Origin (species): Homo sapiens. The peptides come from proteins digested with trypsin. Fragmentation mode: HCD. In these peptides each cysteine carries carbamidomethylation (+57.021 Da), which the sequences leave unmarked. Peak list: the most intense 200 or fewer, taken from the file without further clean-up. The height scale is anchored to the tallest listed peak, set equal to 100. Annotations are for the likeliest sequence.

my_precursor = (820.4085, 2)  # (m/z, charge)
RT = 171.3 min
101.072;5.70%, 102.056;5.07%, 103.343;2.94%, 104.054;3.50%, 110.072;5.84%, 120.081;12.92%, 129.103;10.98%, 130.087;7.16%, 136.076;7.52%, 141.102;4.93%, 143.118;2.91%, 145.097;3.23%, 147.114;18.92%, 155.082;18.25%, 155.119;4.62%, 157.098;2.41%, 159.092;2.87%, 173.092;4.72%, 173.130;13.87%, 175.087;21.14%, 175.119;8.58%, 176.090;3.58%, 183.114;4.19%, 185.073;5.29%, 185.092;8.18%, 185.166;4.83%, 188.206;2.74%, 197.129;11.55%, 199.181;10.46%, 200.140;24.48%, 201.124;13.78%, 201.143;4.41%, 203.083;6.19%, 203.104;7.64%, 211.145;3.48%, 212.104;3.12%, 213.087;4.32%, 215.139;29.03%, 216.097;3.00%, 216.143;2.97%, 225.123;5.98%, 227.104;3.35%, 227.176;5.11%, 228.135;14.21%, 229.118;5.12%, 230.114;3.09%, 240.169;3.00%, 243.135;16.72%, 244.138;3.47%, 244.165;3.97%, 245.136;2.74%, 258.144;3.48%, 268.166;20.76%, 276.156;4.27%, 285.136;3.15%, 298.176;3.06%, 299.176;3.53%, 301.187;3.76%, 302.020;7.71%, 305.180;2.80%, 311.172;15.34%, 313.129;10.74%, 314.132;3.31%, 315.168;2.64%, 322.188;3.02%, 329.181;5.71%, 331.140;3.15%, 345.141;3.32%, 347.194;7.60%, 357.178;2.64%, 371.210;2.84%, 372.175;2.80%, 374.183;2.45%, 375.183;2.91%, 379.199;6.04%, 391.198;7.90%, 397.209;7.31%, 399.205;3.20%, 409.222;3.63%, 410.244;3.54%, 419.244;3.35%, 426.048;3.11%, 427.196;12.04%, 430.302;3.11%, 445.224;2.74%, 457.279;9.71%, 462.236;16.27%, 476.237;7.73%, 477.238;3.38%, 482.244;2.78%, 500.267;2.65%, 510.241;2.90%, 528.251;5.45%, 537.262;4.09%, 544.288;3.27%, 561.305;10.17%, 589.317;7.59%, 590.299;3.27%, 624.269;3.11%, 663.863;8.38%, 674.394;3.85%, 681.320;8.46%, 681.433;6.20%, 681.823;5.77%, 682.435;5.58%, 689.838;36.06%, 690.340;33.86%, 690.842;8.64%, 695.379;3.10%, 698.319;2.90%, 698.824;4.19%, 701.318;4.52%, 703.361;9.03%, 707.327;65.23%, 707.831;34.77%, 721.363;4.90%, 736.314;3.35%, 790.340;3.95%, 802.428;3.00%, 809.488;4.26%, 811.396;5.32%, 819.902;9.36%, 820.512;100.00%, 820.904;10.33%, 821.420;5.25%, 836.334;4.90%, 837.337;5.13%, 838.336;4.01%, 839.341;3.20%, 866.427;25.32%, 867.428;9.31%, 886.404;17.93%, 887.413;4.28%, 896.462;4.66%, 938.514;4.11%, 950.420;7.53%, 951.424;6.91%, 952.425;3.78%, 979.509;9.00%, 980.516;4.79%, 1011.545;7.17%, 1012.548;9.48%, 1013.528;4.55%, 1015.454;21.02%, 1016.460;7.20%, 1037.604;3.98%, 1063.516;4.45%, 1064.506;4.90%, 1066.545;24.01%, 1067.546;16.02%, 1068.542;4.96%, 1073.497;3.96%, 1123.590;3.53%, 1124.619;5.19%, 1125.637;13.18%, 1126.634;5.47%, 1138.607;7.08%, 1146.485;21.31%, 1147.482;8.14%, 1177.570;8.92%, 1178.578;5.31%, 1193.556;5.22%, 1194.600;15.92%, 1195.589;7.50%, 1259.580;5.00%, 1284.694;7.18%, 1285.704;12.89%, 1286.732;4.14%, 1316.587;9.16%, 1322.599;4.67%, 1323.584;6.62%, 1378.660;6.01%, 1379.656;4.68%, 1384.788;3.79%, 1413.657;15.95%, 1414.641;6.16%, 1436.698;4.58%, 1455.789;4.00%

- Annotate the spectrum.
  - y1 +R, 175.119
- y2 +F, 322.188
- y3 +S, 409.222
- y5 +EY, 701.318
- y7 +GQ, 886.404
- y8 +E, 1015.454
- y9 +M, 1146.485
- y10 +L, 1259.580
- y11 +G, 1316.587
- y12 +P, 1413.657
- y12++, 707.327
- b2 +LL, 227.176
- y12-H2O++, 698.319
- y12-NH3++, 698.824
- a2, 199.181
- prec-H2O++, 811.396
- int LPG, 268.166
- int PGLM, 399.205
- int PGLME, 528.251
- Q immonium, 101.072
- E immonium, 102.056
- M immonium, 104.054
- F immonium, 120.081
- Y immonium, 136.076
- y12++ 13C, 707.831
- y7 13C, 887.413
- y8 13C, 1016.460
- y9 13C, 1147.482

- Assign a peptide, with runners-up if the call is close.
  LLPGLMEGQEYSFR [99%]

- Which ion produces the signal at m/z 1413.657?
  m/z 1413.657 = y12; the last 12 residues (PGLMEGQEYSFR), charge 1+.

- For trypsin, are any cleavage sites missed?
  None.

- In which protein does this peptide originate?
  Titin (TTN, Q8WZ42), residues 14970 to 14983.